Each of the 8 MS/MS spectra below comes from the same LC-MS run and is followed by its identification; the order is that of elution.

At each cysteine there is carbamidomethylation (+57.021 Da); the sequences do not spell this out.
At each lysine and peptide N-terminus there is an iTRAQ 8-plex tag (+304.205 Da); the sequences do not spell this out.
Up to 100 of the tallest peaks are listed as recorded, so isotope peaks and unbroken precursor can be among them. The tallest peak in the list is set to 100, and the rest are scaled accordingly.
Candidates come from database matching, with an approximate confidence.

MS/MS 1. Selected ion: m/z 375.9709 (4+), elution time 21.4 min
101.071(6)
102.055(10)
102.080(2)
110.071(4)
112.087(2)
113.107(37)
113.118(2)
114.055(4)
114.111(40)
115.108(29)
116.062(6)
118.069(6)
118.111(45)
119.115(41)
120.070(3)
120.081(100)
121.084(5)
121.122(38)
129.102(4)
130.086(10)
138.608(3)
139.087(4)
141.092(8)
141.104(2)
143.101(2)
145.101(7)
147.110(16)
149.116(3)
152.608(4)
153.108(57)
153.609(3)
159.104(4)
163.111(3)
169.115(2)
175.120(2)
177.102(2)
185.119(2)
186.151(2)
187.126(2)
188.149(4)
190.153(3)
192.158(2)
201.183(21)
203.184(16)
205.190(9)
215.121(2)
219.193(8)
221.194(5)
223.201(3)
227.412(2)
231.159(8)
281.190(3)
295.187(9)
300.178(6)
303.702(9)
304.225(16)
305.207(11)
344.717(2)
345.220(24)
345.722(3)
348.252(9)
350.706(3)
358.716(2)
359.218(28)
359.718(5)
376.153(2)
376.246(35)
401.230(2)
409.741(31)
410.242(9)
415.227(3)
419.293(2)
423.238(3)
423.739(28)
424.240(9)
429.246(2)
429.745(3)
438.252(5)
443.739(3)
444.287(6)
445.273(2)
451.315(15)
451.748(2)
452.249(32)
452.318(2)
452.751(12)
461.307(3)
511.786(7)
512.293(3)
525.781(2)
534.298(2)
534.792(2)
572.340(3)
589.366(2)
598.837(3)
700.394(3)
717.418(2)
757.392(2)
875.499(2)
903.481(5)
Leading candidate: RQQEGFK
ID confidence: 95%
Other possibilities: none
Error: -8.3 ppm
Labelled peaks: imm(Q) at 101.071, imm(E) at 102.055, imm(R-NH3) at 112.087, tag reporter at 113.107, tag reporter at 113.118, tag reporter at 114.111, tag reporter at 115.108, tag reporter at 118.111, tag reporter at 119.115, tag reporter at 121.122, b1^2 at 231.159, b2^2 at 295.187, tag ion at 305.207, b3-NH3^2 at 350.706, b3^2 at 359.218, b3^2+i at 359.718, b4-NH3^2 at 415.227, b4^2 at 423.739, b4^2+i at 424.240, b5-NH3^2 at 443.739, y1 at 451.315, b5^2 at 452.249, y1+i at 452.318, b5^2+i at 452.751, b1 at 461.307, y6-H2O^2 at 511.786, b6^2 at 525.781, b2-NH3 at 572.340, b2 at 589.366, b3-NH3 at 700.394, b3 at 717.418, a5 at 875.499, b5 at 903.481

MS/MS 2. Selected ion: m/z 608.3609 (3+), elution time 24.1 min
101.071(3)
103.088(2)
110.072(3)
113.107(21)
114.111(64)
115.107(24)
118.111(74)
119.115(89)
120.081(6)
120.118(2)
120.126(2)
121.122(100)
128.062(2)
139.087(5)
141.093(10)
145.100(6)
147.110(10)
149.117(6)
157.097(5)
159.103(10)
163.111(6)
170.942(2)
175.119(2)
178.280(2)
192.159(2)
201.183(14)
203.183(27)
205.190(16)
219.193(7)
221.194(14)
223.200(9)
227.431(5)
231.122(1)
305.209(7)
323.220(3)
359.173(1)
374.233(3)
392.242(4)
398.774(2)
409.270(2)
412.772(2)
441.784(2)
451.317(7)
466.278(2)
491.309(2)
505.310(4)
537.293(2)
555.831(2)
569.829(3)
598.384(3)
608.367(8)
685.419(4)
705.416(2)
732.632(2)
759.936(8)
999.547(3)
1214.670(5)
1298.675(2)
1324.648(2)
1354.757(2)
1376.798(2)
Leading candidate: SKGQESFK
ID confidence: 90%
Other possibilities: none
Error: -5.9 ppm
Labelled peaks: imm(Q) at 101.071, tag reporter at 113.107, tag reporter at 114.111, tag reporter at 115.107, tag reporter at 118.111, tag reporter at 119.115, tag reporter at 120.118, tag reporter at 121.122, tag ion at 305.209, b1 at 392.242, b2^2 at 412.772, y1 at 451.317, b4^2 at 505.310, b5^2 at 569.829, y2 at 598.384, y3 at 685.419, y6 at 999.547, b7-H2O at 1354.757

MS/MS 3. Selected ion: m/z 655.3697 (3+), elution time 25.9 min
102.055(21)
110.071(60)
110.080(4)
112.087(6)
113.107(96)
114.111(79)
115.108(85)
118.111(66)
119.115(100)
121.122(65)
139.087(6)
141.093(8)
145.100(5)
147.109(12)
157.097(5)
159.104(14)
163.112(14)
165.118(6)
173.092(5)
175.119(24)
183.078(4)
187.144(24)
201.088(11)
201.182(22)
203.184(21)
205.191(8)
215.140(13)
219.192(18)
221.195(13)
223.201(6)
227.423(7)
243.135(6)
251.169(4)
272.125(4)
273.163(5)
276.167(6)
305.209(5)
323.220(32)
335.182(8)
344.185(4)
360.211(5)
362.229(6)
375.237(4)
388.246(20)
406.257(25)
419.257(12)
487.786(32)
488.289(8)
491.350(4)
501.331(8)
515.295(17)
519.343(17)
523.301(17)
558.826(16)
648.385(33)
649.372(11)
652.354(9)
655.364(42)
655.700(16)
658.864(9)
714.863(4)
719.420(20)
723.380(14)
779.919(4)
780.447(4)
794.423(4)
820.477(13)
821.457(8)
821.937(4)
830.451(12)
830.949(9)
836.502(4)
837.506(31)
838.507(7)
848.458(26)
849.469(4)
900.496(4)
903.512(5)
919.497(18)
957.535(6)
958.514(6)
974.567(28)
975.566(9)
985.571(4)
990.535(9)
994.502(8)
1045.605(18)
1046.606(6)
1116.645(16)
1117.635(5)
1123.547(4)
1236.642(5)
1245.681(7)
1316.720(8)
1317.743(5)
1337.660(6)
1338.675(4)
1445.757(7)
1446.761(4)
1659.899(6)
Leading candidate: TLEAESHGLDRK
ID confidence: 90%
Other possibilities: none
Error: -3.8 ppm
Labelled peaks: imm(E) at 102.055, imm(H) at 110.071, imm(R-NH3) at 112.087, tag reporter at 113.107, tag reporter at 114.111, tag reporter at 115.108, tag reporter at 118.111, tag reporter at 119.115, tag reporter at 121.122, tag ion at 305.209, b1 at 406.257, a2 at 491.350, b2-H2O at 501.331, b2 at 519.343, y7^2 at 558.826, b3 at 648.385, parent-H2O^3 at 649.372, y9^2 at 658.864, y10-NH3^2 at 714.863, b4 at 719.420, y10^2 at 723.380, y11^2 at 779.919, b5-H2O at 830.451, b5 at 848.458, b5+i at 849.469, y7 at 1116.645, y8 at 1245.681, y9 at 1316.720, y10 at 1445.757, y10+i at 1446.761

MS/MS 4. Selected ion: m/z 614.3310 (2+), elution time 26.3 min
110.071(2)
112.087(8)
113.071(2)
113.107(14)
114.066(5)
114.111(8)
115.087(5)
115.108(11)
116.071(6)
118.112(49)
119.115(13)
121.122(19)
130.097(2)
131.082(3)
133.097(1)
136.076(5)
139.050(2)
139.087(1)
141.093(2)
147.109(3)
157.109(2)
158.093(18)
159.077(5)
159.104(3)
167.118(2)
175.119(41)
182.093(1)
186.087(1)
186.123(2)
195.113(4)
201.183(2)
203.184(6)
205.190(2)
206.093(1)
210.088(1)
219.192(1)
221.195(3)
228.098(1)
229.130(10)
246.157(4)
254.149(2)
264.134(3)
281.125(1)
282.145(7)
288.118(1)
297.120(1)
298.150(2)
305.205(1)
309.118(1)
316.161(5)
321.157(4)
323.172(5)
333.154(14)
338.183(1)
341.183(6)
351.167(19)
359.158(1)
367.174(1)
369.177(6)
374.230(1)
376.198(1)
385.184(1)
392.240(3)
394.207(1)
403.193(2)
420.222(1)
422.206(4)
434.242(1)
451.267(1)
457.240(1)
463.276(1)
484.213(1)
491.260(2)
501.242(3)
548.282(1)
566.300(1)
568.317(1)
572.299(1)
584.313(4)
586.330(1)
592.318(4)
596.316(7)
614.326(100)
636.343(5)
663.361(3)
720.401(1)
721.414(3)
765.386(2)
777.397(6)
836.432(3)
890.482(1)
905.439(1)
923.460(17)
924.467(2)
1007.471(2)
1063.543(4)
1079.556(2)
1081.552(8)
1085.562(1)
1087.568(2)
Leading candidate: SAEANLYR
ID confidence: 99%
Other possibilities: none
Error: -7.1 ppm
Labelled peaks: imm(R-NH3) at 112.087, tag reporter at 113.107, tag reporter at 114.111, tag reporter at 115.108, tag reporter at 118.112, tag reporter at 119.115, tag reporter at 121.122, imm(Y) at 136.076, y1-H2O at 157.109, y1-NH3 at 158.093, y1 at 175.119, y2-NH3 at 321.157, y2 at 338.183, b1 at 392.240, y3-NH3 at 434.242, y3 at 451.267, b2 at 463.276, y4-NH3 at 548.282, b3 at 592.318, y5 at 636.343, b4 at 663.361, y6 at 765.386, b5 at 777.397, y7 at 836.432, b6 at 890.482

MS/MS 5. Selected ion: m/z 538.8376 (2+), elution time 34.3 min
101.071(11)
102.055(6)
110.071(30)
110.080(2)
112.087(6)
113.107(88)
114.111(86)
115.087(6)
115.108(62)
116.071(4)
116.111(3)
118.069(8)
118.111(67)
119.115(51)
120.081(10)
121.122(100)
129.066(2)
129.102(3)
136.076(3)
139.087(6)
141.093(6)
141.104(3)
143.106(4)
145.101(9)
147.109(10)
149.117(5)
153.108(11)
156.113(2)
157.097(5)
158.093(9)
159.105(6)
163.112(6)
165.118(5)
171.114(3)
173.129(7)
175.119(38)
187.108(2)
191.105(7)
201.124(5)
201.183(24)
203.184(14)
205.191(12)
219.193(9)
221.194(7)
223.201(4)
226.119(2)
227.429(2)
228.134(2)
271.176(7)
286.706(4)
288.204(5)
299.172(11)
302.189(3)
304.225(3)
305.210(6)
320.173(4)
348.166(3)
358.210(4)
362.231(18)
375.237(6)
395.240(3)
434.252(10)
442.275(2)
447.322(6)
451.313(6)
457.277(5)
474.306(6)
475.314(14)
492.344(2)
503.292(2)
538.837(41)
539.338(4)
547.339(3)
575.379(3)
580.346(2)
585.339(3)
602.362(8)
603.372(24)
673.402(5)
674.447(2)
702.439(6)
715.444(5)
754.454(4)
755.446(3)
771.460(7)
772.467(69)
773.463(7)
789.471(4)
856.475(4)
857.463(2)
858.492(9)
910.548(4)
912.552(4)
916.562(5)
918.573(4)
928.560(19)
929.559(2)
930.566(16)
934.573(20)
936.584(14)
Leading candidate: GLQVSIR
ID confidence: 99%
Other possibilities: none
Error: -4.6 ppm
Labelled peaks: imm(Q) at 101.071, imm(R-NH3) at 112.087, tag reporter at 113.107, tag reporter at 114.111, tag reporter at 115.108, tag reporter at 116.111, tag reporter at 118.111, tag reporter at 119.115, tag reporter at 121.122, y1-NH3 at 158.093, y1 at 175.119, y2-NH3 at 271.176, y2 at 288.204, tag ion at 305.210, y3-NH3 at 358.210, b1 at 362.231, y3 at 375.237, a2 at 447.322, y4-NH3 at 457.277, y4 at 474.306, b2 at 475.314, parent^2 at 538.837, parent^2+i at 539.338, a3 at 575.379, y5-NH3 at 585.339, y5 at 602.362, b3 at 603.372, a4 at 674.447, b4 at 702.439, y6 at 715.444, b5-H2O at 771.460, b5 at 789.471

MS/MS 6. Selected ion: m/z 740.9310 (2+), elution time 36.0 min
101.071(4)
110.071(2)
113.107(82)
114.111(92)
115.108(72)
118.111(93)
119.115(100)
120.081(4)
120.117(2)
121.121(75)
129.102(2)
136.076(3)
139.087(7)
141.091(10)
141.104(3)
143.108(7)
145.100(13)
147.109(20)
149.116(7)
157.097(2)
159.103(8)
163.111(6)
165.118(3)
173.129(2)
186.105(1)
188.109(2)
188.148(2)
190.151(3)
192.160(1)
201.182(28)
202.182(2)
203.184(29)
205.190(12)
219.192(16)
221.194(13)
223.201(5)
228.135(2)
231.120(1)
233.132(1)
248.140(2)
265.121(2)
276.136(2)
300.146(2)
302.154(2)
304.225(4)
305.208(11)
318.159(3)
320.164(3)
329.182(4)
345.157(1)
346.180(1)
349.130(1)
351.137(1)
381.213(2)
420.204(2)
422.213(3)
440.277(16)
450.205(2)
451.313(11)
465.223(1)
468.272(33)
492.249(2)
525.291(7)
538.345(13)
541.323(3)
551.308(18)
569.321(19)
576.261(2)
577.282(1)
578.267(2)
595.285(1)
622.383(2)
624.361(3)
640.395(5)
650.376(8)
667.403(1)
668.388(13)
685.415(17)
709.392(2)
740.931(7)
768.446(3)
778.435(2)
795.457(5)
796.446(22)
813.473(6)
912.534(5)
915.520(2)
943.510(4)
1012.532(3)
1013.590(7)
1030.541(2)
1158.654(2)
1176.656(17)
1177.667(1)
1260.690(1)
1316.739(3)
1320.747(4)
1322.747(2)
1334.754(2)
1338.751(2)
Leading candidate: YTVQFSK
ID confidence: 99%
Other possibilities: none
Error: -4.9 ppm
Labelled peaks: imm(Q) at 101.071, tag reporter at 113.107, tag reporter at 114.111, tag reporter at 115.108, tag reporter at 118.111, tag reporter at 119.115, tag reporter at 120.117, tag reporter at 121.121, imm(Y) at 136.076, tag ion at 305.208, internal TVQ at 329.182, a1 at 440.277, y1 at 451.313, b1 at 468.272, y2 at 538.345, a2 at 541.323, b2-H2O at 551.308, b2 at 569.321, a3 at 640.395, b3-H2O at 650.376, y3-H2O at 667.403, b3 at 668.388, y3 at 685.415, parent^2 at 740.931, a4 at 768.446, b4-H2O at 778.435, y4-H2O at 795.457, b4 at 796.446, y4 at 813.473, y5 at 912.534, a5 at 915.520, b5 at 943.510, b6-H2O at 1012.532, y6 at 1013.590, b6 at 1030.541

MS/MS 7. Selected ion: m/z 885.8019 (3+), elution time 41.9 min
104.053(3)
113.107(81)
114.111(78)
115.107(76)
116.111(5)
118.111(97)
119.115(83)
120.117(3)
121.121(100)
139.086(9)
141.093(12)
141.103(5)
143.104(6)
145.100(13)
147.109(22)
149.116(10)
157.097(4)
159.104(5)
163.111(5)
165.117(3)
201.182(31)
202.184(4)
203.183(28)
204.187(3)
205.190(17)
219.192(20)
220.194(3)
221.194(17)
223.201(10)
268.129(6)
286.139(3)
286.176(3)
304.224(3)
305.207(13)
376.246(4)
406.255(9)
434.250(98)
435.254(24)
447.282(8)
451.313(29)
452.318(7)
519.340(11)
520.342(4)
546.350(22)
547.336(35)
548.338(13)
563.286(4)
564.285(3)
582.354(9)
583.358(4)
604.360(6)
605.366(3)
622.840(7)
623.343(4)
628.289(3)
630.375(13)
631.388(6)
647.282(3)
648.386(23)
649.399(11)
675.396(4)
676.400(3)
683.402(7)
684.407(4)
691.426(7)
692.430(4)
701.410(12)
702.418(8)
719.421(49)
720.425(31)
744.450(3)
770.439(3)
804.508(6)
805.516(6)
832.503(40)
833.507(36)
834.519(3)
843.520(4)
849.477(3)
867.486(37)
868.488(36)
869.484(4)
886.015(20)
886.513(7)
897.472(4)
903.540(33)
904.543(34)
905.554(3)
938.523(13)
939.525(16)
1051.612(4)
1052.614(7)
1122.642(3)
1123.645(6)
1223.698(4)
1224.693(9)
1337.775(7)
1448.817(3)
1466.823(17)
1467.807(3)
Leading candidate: AAVPTVSDQAAAMQLSQCAK
ID confidence: 90%
Other possibilities: none
Error: -5.4 ppm
Labelled peaks: imm(M) at 104.053, tag reporter at 113.107, tag reporter at 114.111, tag reporter at 115.107, tag reporter at 116.111, tag reporter at 118.111, tag reporter at 119.115, tag reporter at 120.117, tag reporter at 121.121, tag ion at 305.207, b1 at 376.246, b2 at 447.282, y1 at 451.313, y1+i at 452.318, b3 at 546.350, b5 at 744.450, b6 at 843.520, y5 at 897.472
Likely also present: EITALAPSTMK (2+), giving b2 at 547.336, y2 at 582.354, b3 at 648.386, y3 at 683.402, b4 at 719.421, b5 at 832.503, y5 at 867.486, b6 at 903.540, y6 at 938.523, y8 at 1122.642

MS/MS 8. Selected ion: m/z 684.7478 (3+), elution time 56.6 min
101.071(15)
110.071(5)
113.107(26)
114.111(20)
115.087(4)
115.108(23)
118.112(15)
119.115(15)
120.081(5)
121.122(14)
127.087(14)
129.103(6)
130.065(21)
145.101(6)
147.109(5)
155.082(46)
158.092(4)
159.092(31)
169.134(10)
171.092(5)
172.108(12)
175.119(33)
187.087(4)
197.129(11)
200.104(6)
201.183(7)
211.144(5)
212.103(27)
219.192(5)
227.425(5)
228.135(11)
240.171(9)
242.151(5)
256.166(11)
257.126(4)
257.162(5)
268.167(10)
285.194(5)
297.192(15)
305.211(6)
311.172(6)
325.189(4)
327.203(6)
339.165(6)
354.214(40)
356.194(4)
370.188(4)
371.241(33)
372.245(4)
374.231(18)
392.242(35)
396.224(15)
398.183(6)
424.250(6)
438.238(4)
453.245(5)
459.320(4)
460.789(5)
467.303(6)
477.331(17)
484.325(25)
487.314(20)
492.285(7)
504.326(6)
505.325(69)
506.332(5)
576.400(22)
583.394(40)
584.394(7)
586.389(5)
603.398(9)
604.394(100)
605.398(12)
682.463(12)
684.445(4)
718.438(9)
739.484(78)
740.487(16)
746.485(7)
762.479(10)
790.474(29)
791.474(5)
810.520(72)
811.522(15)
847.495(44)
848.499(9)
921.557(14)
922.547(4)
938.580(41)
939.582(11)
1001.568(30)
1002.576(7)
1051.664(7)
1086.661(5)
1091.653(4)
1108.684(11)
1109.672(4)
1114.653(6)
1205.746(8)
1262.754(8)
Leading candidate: SLVWGPGLQAGVVLPVR
ID confidence: 99%
Other possibilities: none
Error: +0.8 ppm
Labelled peaks: imm(Q) at 101.071, tag reporter at 113.107, tag reporter at 114.111, tag reporter at 115.108, tag reporter at 118.112, tag reporter at 119.115, tag reporter at 121.122, internal GP-CO at 127.087, internal GP at 155.082, y1-NH3 at 158.092, imm(W) at 159.092, internal PV-CO at 169.134, internal QA-CO at 172.108, y1 at 175.119, internal PV at 197.129, internal QA at 200.104, internal LP at 211.144, internal GPG at 212.103, internal AGV at 228.135, internal LQ at 242.151, internal GVV at 256.166, internal QAG at 257.126, y2-NH3 at 257.162, internal PGL at 268.167, tag ion at 305.211, internal GPGL at 325.189, internal AGVV at 327.203, y3-NH3 at 354.214, internal QAGV at 356.194, y3 at 371.241, y3+i at 372.245, b1 at 392.242, internal PGLQ at 396.224, internal WGPG at 398.183, y4-NH3 at 467.303, a2 at 477.331, y4 at 484.325, b2-H2O at 487.314, b2 at 505.325, b2+i at 506.332, a3 at 576.400, y5 at 583.394, y5+i at 584.394, b3-H2O at 586.389, b3 at 604.394, b3+i at 605.398, y6 at 682.463, y7 at 739.484, y7+i at 740.487, a4 at 762.479, b4 at 790.474, b4+i at 791.474, y8 at 810.520, y8+i at 811.522, b5 at 847.495, b5+i at 848.499, y9-NH3 at 921.557, y9 at 938.580, y9+i at 939.582, b7 at 1001.568, b7+i at 1002.576, y10 at 1051.664, a8 at 1086.661, y11-NH3 at 1091.653, y11 at 1108.684, b8 at 1114.653, y12 at 1205.746, y13 at 1262.754

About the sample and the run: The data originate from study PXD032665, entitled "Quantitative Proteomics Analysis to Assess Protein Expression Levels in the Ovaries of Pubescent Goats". The sample was prepared from Capra hircus. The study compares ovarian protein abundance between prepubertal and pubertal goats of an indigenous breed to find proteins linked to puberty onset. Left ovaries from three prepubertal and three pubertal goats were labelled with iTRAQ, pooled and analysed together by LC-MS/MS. Conditions of this sample: strain: Anhui white goat; material: ovary; itraq mix: prepubertal and pubertal ovaries. Protein digestion was performed with trypsin. The spectra were recorded on Q Exactive HF.